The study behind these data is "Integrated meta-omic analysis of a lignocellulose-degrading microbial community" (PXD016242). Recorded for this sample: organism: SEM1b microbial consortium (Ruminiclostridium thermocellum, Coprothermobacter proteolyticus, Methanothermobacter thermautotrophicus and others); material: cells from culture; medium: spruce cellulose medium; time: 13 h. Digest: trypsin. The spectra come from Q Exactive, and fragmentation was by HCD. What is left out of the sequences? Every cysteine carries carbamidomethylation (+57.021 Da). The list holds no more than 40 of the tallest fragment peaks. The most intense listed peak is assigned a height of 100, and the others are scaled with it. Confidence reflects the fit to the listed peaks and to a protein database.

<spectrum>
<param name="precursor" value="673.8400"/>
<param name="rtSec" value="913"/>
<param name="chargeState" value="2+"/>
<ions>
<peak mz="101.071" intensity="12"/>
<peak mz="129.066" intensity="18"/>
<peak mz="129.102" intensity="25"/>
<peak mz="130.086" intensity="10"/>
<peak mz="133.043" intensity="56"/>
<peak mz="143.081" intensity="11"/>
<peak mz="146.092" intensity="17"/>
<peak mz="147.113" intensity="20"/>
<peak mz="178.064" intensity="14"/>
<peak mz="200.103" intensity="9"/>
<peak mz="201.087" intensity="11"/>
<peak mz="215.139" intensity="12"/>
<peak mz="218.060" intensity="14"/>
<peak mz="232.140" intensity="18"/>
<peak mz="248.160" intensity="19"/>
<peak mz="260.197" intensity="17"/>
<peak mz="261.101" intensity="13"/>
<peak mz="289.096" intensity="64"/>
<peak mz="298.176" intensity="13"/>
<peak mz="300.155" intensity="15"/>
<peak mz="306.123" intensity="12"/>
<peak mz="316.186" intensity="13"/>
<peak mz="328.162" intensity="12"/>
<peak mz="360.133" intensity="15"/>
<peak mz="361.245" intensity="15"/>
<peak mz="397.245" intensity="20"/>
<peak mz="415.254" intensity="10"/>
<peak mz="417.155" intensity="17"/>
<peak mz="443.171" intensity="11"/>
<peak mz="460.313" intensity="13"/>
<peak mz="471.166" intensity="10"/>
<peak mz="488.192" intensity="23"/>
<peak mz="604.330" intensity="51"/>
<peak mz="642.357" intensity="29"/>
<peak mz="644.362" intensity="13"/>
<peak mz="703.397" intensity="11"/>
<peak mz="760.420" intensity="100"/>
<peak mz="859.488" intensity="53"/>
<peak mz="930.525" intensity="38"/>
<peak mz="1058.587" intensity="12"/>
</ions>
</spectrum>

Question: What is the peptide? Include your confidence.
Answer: AGCQAVGVGGELTK (0.99)

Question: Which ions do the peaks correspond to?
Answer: 101.071 = a2, 129.066 = b2, 129.102 = y1-H2O, 130.086 = y1-NH3, 133.043 = imm C(cam), 147.113 = y1, 200.103 = int(QA), 215.139 = int(LT), 218.060 = int(GC), 248.160 = y2, 261.101 = a3, 289.096 = b3, 300.155 = int(GEL), 360.133 = int(CQA), 361.245 = y3, 417.155 = b4, 471.166 = b5-NH3, 488.192 = b5, 604.330 = y6, 703.397 = y7, 760.420 = y8, 859.488 = y9, 930.525 = y10, 1058.587 = y11

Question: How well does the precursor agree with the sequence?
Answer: That is an error of -0.4 ppm, since the calculated m/z is 673.8403.